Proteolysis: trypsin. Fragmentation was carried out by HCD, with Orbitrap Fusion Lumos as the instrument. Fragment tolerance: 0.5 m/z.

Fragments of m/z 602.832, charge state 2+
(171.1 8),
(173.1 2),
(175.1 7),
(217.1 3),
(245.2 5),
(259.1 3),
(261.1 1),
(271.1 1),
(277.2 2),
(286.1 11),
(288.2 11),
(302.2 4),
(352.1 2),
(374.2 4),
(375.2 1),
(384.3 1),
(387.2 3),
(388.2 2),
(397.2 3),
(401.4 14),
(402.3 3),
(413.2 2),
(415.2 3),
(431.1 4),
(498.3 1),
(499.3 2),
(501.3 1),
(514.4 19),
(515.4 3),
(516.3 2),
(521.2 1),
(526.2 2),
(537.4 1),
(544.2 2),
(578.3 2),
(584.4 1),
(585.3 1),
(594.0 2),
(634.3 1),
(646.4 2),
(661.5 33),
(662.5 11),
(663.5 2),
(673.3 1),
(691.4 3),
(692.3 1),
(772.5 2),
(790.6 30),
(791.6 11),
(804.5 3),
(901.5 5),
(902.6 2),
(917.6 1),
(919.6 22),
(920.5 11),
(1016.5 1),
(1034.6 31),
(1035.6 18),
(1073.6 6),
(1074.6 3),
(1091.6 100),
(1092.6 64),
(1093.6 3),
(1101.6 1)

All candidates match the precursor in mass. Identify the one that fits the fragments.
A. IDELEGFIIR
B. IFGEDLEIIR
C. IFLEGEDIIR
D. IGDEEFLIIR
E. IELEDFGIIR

Final answer: D, IGDEEFLIIR. Matched b and y ions stand at 6 for A, 7 for B, 10 for C, 16 for D and 6 for E.

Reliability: confident, 99%
Matched peaks: 171.1 b2 | 175.1 y1 | 286.1 b3 | 288.2 y2 | 387.2 a4 | 397.2 b4-H2O | 401.4 y3 | 402.3 y3 iso1 | 415.2 b4 | 514.4 y4 | 515.4 y4 iso1 | 526.2 b5-H2O | 544.2 b5 | 594.0 precursor-H2O++ | 661.5 y5 | 662.5 y5 iso1 | 691.4 b6 | 692.3 b6 iso1 | 790.6 y6 | 791.6 y6 iso1 | 804.5 b7 | 901.5 y7-H2O | 919.6 y7 | 920.5 y7 iso1 | 1034.6 y8 | 1035.6 y8 iso1 | 1073.6 y9-H2O | 1091.6 y9 | 1092.6 y9 iso1